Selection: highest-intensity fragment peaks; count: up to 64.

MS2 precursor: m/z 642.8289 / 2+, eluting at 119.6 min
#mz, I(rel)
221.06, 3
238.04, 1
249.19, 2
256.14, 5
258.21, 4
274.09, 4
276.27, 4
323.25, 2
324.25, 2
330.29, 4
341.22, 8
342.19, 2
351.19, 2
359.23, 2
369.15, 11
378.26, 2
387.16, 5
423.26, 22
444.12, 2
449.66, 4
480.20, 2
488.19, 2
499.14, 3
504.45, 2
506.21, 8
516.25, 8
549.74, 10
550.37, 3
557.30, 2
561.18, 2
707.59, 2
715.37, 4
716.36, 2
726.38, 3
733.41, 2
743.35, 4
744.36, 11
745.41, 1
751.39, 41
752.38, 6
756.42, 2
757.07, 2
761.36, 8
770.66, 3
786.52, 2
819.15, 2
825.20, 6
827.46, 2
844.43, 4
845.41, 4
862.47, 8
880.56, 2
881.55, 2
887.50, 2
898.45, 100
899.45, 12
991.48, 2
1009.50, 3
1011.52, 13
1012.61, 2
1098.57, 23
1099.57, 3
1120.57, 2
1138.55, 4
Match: GESIFNITFEK
Conf.: secure, 99%
Modified residues: none
Chemical formula: C59H89N13O19
Calculated monoisotopic mass: 1283.6398 Da
Precursor mass error: +2.7 ppm
Cleavages seen: 8 of 10
Source protein: DNA topoisomerase 1 (topA, A0A1Z3NAT3)
Residues: 766-776
Observed mass: 1283.643 Da
Assigned peaks: 276.27 y2, 423.26 y3, 751.39 y6, 898.45 y7, 1011.52 y8, 1098.57 y9, 549.74 y9 2+, 274.09 b3, 387.16 b4, 761.36 b7, 862.47 b8, 1009.50 b9, 1138.55 b10, 258.21 y2-H2O, 256.14 b3-H2O, 369.15 b4-H2O, 516.25 b5-H2O, 743.35 b7-H2O, 744.36 b7-NH3, 844.43 b8-H2O, 845.41 b8-NH3, 991.48 b9-H2O, 1120.57 b10-H2O, 359.23 a4, 745.41 b7-NH3 M+1, 752.38 y6 M+1, 899.45 y7 M+1, 1012.61 y8 M+1, 1099.57 y9 M+1

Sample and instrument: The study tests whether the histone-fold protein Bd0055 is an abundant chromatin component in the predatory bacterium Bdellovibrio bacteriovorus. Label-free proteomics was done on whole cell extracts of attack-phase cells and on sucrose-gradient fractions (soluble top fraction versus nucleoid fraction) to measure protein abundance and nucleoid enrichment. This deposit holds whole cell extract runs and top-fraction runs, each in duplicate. Sample conditions: organism: Bdellovibrio bacteriovorus; material: cells; extract: sucrose gradient top fraction (soluble cytosolic proteins); method: LTQ Orbitrap Velos, CID, 120 min stepped gradient. Digestion was done with trypsin. Peptide fragmentation: CID. MS2 resolution: low (0.5 m/z tolerance).